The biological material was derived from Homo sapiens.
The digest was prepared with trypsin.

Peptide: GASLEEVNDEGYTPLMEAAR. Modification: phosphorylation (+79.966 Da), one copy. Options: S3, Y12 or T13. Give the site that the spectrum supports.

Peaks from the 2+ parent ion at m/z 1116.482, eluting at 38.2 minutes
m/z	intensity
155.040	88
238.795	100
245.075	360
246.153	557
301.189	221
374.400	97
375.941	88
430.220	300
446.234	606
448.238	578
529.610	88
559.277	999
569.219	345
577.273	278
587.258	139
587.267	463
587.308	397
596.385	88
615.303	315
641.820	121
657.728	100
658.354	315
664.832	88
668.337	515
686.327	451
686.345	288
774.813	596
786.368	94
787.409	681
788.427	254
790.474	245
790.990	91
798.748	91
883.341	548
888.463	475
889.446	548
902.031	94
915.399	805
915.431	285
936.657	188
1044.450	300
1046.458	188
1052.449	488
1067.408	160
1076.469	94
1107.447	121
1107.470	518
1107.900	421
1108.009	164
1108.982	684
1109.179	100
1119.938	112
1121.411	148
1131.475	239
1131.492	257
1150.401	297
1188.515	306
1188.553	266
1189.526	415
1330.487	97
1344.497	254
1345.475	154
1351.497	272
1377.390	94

The observation of y8 at 888.463 and b12 at 1344.497 is consistent with Y12 and inconsistent with T13. The site that agrees with b6 at 587.267, b7 at 686.327 and b9 at 915.399 is Y12 and not S3. Position of the modification: Y12. Written out: GASLEEVNDEGY[Phospho]TPLMEAAR.

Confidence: 0.99
Fragment matches: 245.075 = int(DE), 246.153 = y2, 446.234 = y4, 559.277 = y5-18, 577.273 = y5, 587.267 = b6, 668.337 = b7-18, 686.327 = b7, 787.409 = y7, 888.463 = y8, 915.399 = b9, 1044.450 = b10, 1052.449 = y18^2+, 1107.470 = p-18^2+, 1131.492 = y9, 1188.515 = y10, 1189.526 = y10 isotope, 1344.497 = b12